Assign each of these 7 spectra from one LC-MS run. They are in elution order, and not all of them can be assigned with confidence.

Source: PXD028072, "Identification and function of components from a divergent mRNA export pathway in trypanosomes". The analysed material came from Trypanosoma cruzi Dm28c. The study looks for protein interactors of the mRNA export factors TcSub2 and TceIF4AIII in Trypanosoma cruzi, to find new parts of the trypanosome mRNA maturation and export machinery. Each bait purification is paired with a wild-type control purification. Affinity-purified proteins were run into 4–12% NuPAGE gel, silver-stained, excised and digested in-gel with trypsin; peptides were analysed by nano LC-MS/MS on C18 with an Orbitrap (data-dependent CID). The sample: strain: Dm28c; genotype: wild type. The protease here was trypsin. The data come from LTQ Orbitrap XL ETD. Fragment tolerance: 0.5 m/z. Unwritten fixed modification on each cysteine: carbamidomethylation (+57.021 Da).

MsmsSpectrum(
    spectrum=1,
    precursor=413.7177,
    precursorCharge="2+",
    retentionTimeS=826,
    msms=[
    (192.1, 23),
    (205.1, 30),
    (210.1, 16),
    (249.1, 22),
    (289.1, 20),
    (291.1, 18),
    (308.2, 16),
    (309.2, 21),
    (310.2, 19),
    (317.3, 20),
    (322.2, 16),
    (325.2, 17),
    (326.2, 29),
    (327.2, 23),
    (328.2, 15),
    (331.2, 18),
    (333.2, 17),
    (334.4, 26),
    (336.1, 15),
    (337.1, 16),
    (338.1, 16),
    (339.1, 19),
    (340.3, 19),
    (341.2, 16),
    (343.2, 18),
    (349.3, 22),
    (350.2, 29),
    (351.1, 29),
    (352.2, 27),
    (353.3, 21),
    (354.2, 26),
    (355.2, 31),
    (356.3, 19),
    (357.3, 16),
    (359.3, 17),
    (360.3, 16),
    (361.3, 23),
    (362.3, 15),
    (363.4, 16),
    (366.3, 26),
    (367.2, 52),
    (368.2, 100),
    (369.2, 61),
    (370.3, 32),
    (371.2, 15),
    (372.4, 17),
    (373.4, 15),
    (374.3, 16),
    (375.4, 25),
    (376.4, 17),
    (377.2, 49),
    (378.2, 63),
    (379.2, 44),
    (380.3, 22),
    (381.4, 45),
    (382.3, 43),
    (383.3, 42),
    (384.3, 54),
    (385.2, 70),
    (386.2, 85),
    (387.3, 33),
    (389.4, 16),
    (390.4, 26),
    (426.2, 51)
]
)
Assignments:
m/z 289.1: y2 +NR
m/z 426.2: y3 +H
Possible sequences: {"SANKHNR": 0.60}
Precursor neutral mass: 825.421 Da

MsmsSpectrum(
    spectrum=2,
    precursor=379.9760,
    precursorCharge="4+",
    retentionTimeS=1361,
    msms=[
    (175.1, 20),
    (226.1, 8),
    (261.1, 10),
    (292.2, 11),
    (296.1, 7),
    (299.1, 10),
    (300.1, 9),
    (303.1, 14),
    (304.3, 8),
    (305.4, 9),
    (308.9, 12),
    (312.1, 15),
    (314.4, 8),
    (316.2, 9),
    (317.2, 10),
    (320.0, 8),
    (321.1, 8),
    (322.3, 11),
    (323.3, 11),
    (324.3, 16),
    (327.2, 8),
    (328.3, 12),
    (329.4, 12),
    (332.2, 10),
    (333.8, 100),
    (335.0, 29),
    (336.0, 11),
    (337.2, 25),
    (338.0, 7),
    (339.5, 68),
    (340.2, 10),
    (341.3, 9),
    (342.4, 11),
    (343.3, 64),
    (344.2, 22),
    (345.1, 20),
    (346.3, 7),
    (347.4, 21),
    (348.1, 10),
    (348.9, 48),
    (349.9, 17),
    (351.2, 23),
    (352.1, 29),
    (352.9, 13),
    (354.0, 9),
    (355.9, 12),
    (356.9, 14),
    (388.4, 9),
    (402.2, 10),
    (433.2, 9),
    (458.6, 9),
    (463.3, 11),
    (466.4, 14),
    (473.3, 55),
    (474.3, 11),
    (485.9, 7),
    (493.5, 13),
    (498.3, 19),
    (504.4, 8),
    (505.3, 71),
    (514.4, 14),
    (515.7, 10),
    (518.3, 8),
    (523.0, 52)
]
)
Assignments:
m/z 175.1: y1 +R
m/z 303.1: y2 +Q
m/z 473.3: y4 +VA
m/z 343.3: y9^3+
m/z 402.2: b7^2+
m/z 466.4: b8^2+ +Q
m/z 523.0: b9^2+ +L
m/z 348.9: b9^3+
m/z 474.3: y4 isotope
Possible sequences: {"VRPHKGQQLVAQR": 0.75}
Precursor neutral mass: 1515.875 Da

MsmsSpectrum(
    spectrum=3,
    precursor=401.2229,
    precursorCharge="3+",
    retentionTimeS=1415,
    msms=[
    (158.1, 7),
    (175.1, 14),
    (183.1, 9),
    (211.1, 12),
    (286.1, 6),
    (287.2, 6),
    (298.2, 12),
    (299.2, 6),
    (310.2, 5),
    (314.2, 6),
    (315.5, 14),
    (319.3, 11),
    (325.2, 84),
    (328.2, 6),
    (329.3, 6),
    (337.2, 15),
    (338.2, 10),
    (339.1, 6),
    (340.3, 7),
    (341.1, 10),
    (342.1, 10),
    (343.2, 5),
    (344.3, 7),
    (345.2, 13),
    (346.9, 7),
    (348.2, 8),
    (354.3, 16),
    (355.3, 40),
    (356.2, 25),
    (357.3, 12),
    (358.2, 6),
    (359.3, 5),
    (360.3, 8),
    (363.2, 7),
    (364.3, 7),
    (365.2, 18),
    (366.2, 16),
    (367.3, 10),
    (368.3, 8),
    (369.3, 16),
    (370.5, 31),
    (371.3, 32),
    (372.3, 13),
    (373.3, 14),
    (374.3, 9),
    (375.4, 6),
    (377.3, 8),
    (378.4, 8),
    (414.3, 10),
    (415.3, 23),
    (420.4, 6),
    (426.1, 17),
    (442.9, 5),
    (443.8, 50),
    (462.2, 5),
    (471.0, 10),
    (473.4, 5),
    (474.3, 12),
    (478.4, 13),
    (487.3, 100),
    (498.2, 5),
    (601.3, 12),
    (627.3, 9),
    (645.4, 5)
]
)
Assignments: nothing assigned
Possible sequences: not identified
Precursor neutral mass: 1200.647 Da

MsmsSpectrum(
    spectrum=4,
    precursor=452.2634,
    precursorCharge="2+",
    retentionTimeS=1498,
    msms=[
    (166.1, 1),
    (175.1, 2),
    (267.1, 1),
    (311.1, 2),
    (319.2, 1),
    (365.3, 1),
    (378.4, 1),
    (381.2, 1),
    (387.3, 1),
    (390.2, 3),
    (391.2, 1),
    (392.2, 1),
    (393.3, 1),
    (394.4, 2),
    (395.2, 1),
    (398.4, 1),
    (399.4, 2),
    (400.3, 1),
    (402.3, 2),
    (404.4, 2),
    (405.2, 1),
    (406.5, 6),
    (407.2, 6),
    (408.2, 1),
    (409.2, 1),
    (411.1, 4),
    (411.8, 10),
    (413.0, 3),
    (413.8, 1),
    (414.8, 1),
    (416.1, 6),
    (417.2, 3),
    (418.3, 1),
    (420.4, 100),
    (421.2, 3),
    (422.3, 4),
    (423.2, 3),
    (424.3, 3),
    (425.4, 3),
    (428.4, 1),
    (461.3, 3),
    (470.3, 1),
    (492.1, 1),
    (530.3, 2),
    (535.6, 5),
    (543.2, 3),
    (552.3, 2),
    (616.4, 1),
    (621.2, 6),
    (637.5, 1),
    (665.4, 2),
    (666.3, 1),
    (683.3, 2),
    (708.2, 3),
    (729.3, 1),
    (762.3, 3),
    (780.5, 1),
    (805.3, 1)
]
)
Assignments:
m/z 175.1: y1 +R
m/z 416.1: y3 +QL
Possible sequences: {"M[Oxidation]RLAQLR": 0.60}
Precursor neutral mass: 902.512 Da

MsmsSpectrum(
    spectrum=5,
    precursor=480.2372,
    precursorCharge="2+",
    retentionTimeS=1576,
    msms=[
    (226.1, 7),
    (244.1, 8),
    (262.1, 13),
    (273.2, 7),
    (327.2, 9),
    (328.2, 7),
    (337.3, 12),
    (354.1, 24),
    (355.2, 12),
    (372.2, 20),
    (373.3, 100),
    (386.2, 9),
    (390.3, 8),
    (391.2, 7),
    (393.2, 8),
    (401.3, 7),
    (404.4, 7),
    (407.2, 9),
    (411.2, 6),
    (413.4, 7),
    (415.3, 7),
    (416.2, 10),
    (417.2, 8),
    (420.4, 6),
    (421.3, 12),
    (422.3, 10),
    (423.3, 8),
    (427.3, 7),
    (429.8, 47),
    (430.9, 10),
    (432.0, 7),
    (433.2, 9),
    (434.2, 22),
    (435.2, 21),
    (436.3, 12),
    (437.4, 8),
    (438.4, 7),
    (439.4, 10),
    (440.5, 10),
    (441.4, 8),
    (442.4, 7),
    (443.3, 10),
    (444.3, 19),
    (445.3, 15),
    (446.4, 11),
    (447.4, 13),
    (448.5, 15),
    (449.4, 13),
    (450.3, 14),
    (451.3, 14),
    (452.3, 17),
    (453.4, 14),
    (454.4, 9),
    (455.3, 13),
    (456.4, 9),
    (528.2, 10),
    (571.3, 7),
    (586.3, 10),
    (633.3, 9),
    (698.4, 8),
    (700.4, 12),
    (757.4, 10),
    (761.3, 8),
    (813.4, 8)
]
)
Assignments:
m/z 262.1: y2 +DK
m/z 633.3: y5 +ELE
m/z 761.3: y6 +Q
m/z 429.8: y7^2+ +P
m/z 327.2: b3 +TPQ
m/z 698.4: b6 +ELE
m/z 813.4: b7 +D
m/z 373.3: y3-18
Possible sequences: {"TPQELEDK": 0.95}
Elemental formula: C40H66N10O17; Matched intensity: 25%; Source protein: Putative calcium channel protein (TCDM_04064, V5B283); Organism: Trypanosoma cruzi; Precursor neutral mass: 958.460 Da

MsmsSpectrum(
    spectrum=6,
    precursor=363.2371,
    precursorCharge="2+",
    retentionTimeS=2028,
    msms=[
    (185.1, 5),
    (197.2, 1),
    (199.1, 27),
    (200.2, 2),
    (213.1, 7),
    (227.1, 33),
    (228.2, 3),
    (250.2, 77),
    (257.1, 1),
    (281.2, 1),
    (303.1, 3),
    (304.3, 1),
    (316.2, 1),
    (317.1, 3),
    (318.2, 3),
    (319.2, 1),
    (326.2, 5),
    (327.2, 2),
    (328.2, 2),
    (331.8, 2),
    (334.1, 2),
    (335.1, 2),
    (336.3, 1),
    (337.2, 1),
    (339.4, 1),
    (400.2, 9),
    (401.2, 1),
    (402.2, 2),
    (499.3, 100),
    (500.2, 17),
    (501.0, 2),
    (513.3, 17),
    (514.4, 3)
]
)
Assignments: nothing assigned
Possible sequences: unknown
Precursor neutral mass: 724.460 Da

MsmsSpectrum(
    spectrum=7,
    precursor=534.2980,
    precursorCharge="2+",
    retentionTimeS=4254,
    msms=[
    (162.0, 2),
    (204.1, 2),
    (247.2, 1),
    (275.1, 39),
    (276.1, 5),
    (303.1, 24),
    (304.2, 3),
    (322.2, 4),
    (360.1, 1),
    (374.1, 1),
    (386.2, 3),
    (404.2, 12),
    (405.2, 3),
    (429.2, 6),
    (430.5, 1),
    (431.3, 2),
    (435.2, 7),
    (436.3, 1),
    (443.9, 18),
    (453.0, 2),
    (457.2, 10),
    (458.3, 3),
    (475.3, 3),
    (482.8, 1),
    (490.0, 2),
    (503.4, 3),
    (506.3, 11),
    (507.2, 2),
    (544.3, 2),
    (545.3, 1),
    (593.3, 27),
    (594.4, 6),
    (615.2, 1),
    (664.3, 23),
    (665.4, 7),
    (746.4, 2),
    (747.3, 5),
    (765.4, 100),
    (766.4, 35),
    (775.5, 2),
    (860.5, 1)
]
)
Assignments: nothing assigned
Possible sequences: no confident match
Precursor neutral mass: 1066.581 Da